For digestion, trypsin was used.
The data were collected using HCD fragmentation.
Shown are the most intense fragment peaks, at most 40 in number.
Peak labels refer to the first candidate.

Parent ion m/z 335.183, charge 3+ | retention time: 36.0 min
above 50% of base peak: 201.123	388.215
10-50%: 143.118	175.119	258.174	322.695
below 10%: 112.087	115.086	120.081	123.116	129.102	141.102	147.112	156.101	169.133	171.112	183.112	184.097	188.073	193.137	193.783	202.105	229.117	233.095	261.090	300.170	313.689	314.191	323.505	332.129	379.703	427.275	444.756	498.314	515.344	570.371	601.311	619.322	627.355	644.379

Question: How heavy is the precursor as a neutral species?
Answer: With 1.00728 as the proton mass, (m/z − 1.00728) × 3 = 1002.527 Da.

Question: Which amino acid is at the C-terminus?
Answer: Residue: arginine (R).

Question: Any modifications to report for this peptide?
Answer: No modification to report.

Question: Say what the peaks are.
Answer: 175.119 -> y1, 515.344 -> y4, 258.174 -> y4²⁺, 644.379 -> y5, 322.695 -> y5²⁺, 388.215 -> y6²⁺, 444.756 -> y7²⁺, 229.117 -> b2, 314.191 -> y2-NH3, 427.275 -> y3-NH3, 498.314 -> y4-NH3, 627.355 -> y5-NH3, 313.689 -> y5-H2O²⁺, 379.703 -> y6-NH3²⁺, 201.123 -> a2, 233.095 -> ME-CO internal, 261.090 -> ME internal, 332.129 -> MEA internal, 112.087 -> immonium R-NH3

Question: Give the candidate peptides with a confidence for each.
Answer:
  DLMEAIRR: 99%

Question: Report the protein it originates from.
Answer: Migration and invasion enhancer 1 (Mien1, Q9CQ86, Mus musculus), residues 88 to 95.

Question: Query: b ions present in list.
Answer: b2.